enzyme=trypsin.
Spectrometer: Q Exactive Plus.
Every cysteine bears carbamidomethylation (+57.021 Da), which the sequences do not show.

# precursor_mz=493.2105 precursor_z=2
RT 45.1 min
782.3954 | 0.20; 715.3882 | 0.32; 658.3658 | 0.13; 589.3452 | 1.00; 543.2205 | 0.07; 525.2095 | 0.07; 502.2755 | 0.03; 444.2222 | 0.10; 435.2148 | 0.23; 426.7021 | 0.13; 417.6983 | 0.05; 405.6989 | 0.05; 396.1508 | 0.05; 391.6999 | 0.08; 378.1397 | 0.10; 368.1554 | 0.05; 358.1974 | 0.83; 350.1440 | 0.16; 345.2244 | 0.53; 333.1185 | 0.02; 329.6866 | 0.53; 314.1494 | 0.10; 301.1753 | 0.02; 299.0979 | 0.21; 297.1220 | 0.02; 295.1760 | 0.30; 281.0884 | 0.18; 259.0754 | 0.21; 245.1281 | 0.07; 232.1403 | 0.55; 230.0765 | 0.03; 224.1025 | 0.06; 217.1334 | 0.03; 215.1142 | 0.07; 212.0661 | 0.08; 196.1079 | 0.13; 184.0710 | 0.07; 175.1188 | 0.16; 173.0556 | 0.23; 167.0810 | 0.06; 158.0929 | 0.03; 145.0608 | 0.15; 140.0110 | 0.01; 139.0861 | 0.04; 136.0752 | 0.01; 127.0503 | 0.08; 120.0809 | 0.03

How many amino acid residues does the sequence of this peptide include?
Length: 9 residues.

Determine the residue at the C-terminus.
Arginine (R).

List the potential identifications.
DGGS(+79.97)PFLGR (0.99)

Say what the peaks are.
120.0809 -> F immonium, 145.0608 -> a(2), 158.0929 -> y(1)-NH3, 173.0556 -> b(2), 175.1188 -> y(1), 212.0661 -> b(3)-H2O, 215.1142 -> y(2)-NH3, 217.1334 -> internal PF-CO, 230.0765 -> b(3), 232.1403 -> y(2), 245.1281 -> internal PF, 295.1760 -> y(5)++, 299.0979 -> b(4)-H3PO4, 329.6866 -> y(6)-H3PO4++, 345.2244 -> y(3), 358.1974 -> y(7)-H3PO4++, 396.1508 -> b(5)-H3PO4, 444.2222 -> precursor-H3PO4++, 525.2095 -> internal S(+79.97)PFL, 543.2205 -> b(6)-H3PO4, 589.3452 -> y(5), 658.3658 -> y(6)-H3PO4, 715.3882 -> y(7)-H3PO4

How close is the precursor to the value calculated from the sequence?
Calculated m/z 493.2106 implies an error of -0.2 ppm.